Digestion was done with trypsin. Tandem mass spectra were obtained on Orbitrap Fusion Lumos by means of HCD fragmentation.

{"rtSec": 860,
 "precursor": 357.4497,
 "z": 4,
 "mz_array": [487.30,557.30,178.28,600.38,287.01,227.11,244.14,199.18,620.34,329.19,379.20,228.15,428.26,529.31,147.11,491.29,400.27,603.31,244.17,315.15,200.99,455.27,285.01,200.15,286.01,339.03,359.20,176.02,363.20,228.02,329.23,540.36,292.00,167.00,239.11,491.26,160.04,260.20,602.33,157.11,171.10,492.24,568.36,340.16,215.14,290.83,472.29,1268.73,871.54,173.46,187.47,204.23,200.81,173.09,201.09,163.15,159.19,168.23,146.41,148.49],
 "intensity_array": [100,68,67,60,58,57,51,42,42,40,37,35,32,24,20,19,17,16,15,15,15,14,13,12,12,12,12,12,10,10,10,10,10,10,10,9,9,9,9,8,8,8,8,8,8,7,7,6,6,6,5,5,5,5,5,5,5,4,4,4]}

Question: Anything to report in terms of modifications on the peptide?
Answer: None.

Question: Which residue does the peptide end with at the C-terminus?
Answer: Lysine, symbol K.

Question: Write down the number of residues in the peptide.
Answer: A total of 12 residues.

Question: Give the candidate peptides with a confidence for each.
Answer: SRIAEIHESRTK
Confidence: 0.99

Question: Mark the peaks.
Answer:
- y1, 147.11
- y4, 491.29
- y5, 620.34
- y6 2+, 379.20
- y7 3+, 290.83
- b2, 244.14
- b4, 428.26
- b5, 557.30
- y5-H2O, 602.33
- y5-NH3, 603.31
- y8-H2O 2+, 491.26
- b2-NH3, 227.11
- a3, 329.23
- a4, 400.27
- a5, 529.31

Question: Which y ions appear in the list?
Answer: y1, y4, y5, y6 and y7.